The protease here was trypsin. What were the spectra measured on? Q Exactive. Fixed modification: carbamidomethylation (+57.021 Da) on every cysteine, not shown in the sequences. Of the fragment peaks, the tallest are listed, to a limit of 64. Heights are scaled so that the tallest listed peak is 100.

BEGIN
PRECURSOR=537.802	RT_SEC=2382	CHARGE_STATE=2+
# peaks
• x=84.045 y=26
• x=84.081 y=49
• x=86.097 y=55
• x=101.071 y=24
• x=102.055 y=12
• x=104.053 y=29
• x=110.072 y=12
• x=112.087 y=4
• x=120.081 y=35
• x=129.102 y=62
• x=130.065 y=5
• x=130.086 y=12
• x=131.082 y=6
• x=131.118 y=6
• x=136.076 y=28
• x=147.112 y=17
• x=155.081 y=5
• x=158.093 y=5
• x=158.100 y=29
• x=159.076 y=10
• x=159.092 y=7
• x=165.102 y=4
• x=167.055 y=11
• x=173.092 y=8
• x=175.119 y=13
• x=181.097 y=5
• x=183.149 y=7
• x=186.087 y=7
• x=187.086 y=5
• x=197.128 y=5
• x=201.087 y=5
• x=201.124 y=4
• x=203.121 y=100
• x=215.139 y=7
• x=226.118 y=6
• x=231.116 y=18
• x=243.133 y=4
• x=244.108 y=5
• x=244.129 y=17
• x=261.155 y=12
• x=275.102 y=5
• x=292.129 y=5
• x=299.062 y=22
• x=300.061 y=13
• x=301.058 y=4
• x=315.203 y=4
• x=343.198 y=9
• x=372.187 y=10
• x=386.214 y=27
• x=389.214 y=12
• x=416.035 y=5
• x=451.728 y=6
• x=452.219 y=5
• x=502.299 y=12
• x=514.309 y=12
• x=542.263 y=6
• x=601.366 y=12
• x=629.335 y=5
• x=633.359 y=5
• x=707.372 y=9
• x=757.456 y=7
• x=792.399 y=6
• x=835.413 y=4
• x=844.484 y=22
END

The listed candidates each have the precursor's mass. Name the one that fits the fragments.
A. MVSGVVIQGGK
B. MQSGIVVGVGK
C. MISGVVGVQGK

Candidate A. Series b and y, matched ions: 8 for A, 1 for B and 1 for C.

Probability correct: 0.99
Marked peaks:
mz,ion
84.045,Imm-Q-NH3
84.081,Imm-K-NH3
86.097,Imm-L/I
101.071,Imm-Q
104.053,Imm-M
129.102,y1-H2O
130.086,y1-NH3
147.112,y1
203.121,a2
231.116,b2
244.129,y3-NH3
261.155,y3
343.198,int VSGV
372.187,y4-NH3
389.214,y4
502.299,y5
601.366,y6
757.456,y8
844.484,y9
Further peaks fit a co-eluting peptide: TGQGWYQYDKPGGR [z=3] - b2 159.076, y1 175.119, y4 386.214, y5 514.309, y6 629.335, y7 792.399